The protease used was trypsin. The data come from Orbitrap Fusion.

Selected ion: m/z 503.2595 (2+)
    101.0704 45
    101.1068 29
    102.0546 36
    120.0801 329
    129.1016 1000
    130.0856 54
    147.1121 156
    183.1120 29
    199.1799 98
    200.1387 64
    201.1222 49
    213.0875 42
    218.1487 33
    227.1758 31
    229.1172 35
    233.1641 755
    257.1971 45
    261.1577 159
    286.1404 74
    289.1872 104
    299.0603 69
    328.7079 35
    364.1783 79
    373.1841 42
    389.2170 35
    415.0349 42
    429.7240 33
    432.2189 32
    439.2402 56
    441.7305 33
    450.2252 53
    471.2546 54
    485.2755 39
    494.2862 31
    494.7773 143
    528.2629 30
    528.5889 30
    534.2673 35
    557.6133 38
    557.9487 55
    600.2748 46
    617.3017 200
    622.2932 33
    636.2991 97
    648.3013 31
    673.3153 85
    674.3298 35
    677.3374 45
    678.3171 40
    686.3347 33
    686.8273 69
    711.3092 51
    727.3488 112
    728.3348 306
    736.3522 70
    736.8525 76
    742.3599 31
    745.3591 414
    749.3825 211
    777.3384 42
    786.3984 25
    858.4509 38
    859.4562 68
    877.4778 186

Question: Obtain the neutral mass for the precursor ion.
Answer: (m/z − 1.00728) × 2 = 1004.504 Da.

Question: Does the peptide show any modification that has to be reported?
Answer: No, none to report.

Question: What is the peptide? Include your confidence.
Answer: FIQNNQNK 99%

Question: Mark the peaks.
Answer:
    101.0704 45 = Imm-Q
    101.1068 29 = Imm-K
    102.0546 36 = none
    120.0801 329 = Imm-F
    129.1016 1000 = y1-H2O
    130.0856 54 = y1-NH3
    147.1121 156 = y1
    183.1120 29 = none
    199.1799 98 = none
    200.1387 64 = none
    201.1222 49 = none
    213.0875 42 = none
    218.1487 33 = none
    227.1758 31 = none
    229.1172 35 = none
    233.1641 755 = a2
    257.1971 45 = none
    261.1577 159 = b2
    286.1404 74 = none
    289.1872 104 = none
    299.0603 69 = none
    328.7079 35 = none
    364.1783 79 = none
    373.1841 42 = y6++
    389.2170 35 = b3
    415.0349 42 = none
    429.7240 33 = y7++
    432.2189 32 = none
    439.2402 56 = none
    441.7305 33 = none
    450.2252 53 = none
    471.2546 54 = none
    485.2755 39 = none
    494.2862 31 = none
    494.7773 143 = none
    528.2629 30 = none
    528.5889 30 = none
    534.2673 35 = none
    557.6133 38 = none
    557.9487 55 = none
    600.2748 46 = b5-NH3
    617.3017 200 = b5
    622.2932 33 = none
    636.2991 97 = none
    648.3013 31 = none
    673.3153 85 = none
    674.3298 35 = none
    677.3374 45 = none
    678.3171 40 = none
    686.3347 33 = none
    686.8273 69 = none
    711.3092 51 = none
    727.3488 112 = b6-H2O
    728.3348 306 = b6-NH3
    736.3522 70 = none
    736.8525 76 = none
    742.3599 31 = none
    745.3591 414 = b6
    749.3825 211 = none
    777.3384 42 = none
    786.3984 25 = none
    858.4509 38 = none
    859.4562 68 = none
    877.4778 186 = none

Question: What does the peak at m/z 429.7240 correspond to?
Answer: Assignment for m/z 429.7240: y7++, i.e. the last 7 residues (IQNNQNK), charge 2+.